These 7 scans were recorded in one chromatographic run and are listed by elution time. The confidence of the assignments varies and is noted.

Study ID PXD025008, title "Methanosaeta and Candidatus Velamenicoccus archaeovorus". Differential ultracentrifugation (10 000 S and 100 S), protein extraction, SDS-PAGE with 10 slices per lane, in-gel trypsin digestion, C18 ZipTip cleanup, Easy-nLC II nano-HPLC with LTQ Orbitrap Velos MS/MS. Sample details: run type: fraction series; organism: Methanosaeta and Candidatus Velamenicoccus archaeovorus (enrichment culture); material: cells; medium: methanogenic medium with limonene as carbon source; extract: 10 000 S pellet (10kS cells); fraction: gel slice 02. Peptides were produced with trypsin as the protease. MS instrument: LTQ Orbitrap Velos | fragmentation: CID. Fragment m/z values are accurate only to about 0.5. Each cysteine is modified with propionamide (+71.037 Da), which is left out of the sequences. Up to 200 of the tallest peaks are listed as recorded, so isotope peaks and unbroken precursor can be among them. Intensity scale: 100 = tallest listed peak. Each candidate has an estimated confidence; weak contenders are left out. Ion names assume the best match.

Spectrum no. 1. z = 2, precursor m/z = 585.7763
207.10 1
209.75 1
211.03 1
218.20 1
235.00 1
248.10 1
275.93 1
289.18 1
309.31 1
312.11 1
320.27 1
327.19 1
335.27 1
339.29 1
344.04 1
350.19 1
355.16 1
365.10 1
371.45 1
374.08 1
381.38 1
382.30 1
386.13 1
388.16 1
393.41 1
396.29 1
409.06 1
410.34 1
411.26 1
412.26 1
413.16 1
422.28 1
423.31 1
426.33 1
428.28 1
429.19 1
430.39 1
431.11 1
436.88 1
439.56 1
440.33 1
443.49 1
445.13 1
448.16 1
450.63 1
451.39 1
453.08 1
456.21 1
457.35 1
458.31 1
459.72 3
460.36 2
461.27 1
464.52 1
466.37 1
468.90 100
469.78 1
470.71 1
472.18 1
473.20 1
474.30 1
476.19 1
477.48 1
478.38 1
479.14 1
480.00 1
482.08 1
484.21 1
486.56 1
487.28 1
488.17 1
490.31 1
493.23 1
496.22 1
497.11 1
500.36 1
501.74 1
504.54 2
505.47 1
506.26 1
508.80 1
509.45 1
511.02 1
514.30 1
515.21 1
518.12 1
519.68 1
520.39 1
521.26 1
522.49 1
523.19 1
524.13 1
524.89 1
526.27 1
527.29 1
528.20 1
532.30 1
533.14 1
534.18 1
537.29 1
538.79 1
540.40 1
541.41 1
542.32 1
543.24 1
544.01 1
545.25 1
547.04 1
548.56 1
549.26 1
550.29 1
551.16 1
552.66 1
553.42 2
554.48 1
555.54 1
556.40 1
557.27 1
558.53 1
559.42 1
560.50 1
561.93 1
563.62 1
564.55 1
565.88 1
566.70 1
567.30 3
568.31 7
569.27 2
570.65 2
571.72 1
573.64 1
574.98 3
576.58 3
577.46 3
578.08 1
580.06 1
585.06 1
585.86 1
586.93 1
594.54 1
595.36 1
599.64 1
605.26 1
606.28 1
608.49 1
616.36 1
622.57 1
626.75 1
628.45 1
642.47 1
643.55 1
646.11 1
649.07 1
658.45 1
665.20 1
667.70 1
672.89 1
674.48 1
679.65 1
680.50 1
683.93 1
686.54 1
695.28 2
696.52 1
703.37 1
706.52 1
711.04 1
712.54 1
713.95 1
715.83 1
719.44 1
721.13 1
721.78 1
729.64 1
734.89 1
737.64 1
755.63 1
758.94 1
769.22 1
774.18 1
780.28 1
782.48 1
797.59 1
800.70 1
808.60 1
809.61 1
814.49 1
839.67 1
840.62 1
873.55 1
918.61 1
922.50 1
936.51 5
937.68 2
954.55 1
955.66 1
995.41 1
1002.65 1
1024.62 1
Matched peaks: 468.90 = y9++, 459.72 = y9-H2O++
Best match: YAPGSTTQM(ox)AK
Match confidence: strong, 85%
Other possibilities: other [very weak, 15%]

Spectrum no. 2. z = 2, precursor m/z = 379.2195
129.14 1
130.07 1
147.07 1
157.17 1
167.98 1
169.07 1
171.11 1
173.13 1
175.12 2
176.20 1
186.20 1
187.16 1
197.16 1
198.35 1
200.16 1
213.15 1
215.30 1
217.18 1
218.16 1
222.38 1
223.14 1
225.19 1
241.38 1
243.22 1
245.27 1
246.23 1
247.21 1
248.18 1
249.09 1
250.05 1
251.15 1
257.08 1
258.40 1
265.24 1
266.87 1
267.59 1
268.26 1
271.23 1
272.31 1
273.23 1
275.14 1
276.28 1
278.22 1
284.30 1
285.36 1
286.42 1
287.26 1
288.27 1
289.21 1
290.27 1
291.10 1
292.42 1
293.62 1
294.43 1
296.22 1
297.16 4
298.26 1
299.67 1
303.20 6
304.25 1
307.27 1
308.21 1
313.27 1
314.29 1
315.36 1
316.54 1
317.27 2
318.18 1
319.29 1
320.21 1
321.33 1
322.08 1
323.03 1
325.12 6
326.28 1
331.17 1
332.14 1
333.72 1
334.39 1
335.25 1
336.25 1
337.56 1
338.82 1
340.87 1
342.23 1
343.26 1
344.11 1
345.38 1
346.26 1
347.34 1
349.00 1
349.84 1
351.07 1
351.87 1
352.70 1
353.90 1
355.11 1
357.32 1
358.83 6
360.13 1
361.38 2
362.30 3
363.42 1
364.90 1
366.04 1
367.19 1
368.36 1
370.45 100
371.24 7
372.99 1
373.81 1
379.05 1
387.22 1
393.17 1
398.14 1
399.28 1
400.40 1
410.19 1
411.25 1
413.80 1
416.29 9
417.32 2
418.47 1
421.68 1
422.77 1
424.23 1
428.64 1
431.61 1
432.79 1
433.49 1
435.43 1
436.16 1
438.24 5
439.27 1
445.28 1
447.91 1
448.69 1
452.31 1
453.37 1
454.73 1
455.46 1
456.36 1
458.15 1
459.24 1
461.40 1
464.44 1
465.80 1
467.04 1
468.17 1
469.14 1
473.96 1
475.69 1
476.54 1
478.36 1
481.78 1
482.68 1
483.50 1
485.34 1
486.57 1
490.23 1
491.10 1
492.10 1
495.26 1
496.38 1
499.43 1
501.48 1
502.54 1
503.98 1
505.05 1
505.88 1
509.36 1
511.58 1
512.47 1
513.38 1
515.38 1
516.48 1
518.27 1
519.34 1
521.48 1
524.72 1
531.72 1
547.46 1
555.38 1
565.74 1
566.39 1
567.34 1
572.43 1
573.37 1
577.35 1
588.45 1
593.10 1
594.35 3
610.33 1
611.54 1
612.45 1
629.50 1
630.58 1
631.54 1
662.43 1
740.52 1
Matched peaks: 175.12 = y1, 303.20 = y2, 416.29 = y3, 325.12 = b4-NH3, 438.24 = b5-NH3, 370.45 = precursor-H2O++, 417.32 = y3 13C, 439.27 = b5-NH3 13C
Best match: QGGVLQR
Match confidence: moderate, 70%
Other possibilities: other [very weak, 30%]

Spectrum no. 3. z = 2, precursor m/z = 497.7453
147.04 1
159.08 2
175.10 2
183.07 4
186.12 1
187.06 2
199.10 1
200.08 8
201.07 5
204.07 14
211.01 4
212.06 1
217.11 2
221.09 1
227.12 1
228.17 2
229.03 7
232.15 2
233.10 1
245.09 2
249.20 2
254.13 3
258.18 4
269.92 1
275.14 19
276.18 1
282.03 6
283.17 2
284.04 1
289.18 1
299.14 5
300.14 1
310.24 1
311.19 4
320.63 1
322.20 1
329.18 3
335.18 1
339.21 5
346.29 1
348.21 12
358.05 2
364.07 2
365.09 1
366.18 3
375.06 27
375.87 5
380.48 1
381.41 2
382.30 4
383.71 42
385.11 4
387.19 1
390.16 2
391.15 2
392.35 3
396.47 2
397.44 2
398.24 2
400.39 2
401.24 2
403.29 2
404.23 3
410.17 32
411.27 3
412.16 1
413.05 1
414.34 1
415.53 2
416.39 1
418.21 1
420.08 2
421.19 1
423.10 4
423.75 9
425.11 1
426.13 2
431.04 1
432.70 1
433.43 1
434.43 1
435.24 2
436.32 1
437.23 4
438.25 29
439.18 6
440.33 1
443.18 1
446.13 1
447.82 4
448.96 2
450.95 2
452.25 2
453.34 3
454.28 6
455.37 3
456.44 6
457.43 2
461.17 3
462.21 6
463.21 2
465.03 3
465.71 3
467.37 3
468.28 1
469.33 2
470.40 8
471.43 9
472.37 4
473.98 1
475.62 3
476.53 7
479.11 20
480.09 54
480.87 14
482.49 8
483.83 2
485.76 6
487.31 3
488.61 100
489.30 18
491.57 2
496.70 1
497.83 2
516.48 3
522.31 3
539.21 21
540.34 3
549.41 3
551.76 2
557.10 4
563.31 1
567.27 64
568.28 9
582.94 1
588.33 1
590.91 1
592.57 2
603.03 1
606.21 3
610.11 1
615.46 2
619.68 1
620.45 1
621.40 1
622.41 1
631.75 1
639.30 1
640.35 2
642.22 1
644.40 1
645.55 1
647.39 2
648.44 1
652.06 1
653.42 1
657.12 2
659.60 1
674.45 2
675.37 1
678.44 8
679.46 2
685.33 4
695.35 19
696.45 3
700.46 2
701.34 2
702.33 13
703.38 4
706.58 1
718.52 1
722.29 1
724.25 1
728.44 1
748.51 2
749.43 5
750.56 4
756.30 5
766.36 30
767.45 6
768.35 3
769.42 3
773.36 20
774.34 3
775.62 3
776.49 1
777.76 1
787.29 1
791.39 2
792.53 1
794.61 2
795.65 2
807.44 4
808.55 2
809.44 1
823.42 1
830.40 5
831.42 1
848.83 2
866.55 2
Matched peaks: 204.07 = y2, 275.14 = y3, 438.25 = y4, 567.27 = y5, 695.35 = y6, 348.21 = y6++, 766.36 = y7, 383.71 = y7++, 229.03 = b2, 791.39 = b7, 258.18 = y3-NH3, 410.17 = b4-H2O, 539.21 = b5-H2O, 702.33 = b6-H2O, 773.36 = b7-H2O, 830.40 = b8-H2O, 488.61 = precursor-H2O++, 439.18 = y4 13C, 540.34 = b5-H2O 13C, 568.28 = y5 13C, 696.45 = y6 13C, 767.45 = y7 13C, 792.53 = b7 13C, 831.42 = b8-H2O 13C
Best match: EVAQEYAGK
Match confidence: very strong, 99%

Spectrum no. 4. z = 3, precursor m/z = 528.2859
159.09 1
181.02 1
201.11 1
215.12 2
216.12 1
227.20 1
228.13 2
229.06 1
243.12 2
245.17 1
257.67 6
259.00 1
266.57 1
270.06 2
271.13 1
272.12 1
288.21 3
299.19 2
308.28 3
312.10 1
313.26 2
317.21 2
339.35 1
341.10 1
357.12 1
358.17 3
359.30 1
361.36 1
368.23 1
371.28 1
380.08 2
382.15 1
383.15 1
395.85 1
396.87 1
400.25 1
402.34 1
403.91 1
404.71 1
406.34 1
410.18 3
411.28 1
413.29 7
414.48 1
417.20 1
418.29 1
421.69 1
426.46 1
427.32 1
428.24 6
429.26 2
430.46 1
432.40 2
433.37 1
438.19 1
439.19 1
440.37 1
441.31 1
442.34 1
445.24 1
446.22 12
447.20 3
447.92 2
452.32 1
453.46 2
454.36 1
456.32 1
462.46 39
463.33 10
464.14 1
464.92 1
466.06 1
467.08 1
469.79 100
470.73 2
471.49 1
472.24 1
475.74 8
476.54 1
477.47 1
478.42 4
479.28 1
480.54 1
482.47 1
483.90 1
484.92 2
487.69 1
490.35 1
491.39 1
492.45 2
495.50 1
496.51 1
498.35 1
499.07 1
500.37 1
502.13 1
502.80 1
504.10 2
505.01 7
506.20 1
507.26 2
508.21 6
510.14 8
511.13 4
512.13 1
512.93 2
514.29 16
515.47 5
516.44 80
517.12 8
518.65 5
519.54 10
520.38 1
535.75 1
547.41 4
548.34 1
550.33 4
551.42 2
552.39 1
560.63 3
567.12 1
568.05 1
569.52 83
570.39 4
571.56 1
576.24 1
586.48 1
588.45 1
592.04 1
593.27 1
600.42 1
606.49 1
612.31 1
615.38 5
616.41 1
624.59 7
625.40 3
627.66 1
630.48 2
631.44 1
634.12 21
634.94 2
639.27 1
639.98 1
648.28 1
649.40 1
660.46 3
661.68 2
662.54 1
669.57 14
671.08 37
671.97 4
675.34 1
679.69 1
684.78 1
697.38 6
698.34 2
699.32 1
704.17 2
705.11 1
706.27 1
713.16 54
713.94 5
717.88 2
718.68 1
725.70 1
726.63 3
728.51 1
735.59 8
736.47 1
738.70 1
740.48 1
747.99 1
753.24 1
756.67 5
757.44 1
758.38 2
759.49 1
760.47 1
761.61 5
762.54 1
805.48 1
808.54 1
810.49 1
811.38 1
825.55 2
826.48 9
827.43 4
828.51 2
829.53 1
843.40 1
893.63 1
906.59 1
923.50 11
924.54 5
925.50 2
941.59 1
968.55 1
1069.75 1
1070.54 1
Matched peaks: none made
Best match: no reliable match

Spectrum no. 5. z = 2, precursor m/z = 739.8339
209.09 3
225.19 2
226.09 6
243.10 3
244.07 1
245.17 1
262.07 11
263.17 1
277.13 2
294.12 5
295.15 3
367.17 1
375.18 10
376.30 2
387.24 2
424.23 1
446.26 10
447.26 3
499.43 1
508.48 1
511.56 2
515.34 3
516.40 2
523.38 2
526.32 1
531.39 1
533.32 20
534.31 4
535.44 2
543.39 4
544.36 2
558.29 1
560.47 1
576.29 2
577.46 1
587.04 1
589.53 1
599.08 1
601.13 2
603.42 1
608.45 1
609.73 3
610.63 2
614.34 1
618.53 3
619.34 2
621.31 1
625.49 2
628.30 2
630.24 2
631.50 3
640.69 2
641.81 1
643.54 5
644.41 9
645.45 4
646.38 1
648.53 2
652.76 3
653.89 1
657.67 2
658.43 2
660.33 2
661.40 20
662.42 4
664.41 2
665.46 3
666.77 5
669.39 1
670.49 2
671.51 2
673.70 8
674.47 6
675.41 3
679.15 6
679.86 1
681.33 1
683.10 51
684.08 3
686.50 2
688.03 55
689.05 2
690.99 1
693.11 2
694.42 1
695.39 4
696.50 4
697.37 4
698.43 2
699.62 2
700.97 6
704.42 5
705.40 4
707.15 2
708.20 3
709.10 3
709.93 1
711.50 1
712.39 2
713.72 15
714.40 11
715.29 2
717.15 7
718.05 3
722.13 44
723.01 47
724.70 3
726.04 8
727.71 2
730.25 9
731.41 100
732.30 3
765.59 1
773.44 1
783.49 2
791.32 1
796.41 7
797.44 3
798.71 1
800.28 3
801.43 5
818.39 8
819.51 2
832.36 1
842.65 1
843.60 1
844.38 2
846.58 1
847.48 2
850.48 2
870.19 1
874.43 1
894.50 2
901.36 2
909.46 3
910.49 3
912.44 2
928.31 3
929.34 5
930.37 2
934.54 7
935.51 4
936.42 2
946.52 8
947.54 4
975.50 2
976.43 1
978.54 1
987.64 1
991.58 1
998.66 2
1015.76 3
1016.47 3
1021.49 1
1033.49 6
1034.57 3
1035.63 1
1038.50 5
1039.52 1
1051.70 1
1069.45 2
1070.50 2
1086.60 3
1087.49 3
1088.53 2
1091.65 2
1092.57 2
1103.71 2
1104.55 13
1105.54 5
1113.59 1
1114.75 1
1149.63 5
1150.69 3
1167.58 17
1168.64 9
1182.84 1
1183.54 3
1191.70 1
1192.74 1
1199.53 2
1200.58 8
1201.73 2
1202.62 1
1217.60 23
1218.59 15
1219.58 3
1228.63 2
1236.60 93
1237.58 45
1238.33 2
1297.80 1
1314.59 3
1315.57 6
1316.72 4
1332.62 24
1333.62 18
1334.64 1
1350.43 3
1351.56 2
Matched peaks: none made
Best match: unidentified

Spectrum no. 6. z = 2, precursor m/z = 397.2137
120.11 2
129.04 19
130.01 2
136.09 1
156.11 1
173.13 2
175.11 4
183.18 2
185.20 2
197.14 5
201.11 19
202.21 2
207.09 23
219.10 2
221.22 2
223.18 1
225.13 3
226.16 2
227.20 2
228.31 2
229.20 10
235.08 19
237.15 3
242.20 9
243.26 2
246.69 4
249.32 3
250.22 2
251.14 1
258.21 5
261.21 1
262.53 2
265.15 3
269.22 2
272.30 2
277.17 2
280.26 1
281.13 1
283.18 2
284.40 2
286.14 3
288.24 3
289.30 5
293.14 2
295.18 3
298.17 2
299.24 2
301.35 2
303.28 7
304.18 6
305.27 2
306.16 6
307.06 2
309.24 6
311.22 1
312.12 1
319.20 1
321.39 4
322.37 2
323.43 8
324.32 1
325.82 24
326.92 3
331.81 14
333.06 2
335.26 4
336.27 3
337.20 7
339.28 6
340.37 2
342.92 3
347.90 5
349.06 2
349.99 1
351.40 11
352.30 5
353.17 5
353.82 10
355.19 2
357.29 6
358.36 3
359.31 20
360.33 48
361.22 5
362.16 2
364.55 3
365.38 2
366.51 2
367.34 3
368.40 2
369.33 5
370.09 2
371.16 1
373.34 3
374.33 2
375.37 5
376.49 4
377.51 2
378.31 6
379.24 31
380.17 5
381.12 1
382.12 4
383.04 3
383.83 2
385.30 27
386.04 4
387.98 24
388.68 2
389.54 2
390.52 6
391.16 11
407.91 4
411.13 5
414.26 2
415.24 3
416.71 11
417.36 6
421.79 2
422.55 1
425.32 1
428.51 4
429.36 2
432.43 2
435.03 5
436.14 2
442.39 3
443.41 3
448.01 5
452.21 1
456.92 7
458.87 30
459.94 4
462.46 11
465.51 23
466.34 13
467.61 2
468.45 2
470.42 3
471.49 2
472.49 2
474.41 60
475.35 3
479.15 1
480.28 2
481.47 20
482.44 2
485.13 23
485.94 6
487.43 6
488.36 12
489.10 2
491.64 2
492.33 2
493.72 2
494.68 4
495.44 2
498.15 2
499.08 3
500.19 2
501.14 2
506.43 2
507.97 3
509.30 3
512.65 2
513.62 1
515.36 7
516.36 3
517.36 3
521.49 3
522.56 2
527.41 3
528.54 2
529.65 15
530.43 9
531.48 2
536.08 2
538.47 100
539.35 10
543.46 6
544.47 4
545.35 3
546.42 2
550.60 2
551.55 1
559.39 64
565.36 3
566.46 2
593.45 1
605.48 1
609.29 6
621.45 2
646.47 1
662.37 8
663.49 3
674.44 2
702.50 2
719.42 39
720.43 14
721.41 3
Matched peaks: none made
Best match: no reliable match

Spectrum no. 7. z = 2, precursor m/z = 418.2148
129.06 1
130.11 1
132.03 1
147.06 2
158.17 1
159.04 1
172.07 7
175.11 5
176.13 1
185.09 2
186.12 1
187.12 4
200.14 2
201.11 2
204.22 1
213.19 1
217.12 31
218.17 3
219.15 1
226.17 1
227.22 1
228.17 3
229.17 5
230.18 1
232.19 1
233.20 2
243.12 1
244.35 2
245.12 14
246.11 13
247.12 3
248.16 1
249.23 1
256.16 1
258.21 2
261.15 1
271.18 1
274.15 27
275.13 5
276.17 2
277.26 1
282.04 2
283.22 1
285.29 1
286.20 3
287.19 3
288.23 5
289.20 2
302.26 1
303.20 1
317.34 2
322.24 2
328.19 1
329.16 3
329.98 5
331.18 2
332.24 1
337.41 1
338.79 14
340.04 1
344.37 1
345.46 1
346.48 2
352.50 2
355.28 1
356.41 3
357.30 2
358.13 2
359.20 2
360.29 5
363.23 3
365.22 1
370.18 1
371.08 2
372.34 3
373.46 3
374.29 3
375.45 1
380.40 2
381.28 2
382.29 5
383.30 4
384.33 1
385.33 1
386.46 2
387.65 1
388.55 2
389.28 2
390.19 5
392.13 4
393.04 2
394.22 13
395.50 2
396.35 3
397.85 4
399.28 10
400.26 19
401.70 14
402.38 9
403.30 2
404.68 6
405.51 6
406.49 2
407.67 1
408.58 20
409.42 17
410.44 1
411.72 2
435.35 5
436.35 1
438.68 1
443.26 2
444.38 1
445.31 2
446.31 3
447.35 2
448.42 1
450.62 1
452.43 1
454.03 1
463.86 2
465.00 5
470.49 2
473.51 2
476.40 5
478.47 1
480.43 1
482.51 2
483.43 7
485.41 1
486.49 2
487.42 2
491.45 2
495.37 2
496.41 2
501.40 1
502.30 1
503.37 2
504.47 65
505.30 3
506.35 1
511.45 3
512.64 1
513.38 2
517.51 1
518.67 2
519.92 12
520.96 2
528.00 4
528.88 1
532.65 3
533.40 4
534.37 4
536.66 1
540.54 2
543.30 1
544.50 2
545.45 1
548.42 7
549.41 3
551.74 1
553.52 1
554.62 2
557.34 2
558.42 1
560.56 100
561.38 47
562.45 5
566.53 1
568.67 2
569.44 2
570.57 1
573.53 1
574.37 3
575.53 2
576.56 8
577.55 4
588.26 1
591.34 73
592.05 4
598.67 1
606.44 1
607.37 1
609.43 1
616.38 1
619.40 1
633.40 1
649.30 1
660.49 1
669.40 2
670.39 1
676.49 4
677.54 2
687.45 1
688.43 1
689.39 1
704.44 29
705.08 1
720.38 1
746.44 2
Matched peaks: 363.23 = y3, 476.40 = y4, 591.34 = y5, 704.44 = y6, 245.12 = b2, 360.29 = b3, 560.56 = b5, 217.12 = a2, 561.38 = b5 13C
Best match: MLDLSEK
Match confidence: weak, 40%
Other possibilities: other [weak, 60%]